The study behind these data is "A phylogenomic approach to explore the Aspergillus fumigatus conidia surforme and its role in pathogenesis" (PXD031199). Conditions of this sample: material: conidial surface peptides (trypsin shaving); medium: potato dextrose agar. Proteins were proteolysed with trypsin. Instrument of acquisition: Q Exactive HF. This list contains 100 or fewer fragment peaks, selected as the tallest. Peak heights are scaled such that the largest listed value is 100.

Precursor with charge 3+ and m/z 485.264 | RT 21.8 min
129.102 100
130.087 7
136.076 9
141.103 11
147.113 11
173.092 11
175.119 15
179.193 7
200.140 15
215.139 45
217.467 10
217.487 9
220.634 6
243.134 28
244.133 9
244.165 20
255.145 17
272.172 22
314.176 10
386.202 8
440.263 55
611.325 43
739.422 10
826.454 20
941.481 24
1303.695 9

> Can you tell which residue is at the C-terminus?
That is arginine (R).

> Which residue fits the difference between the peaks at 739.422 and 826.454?
gap=87.032; residue=serine (S); residue mass=87.032

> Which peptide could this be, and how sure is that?
LEAAKDSKGNPAPR
Assignment confidence: very high, 99%

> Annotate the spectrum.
{"y1": 175.119, "internal AK": 200.140, "a2": 215.139, "y4²⁺": 220.634, "b2": 243.134, "y2-NH3": 255.145, "y2": 272.172, "internal AAKD": 386.202, "y4": 440.263, "y6": 611.325, "y7": 739.422, "y8": 826.454, "y9": 941.481}

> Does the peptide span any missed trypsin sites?
Cleavage was missed after K5 and K8, for a total of 2.

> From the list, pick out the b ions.
b2.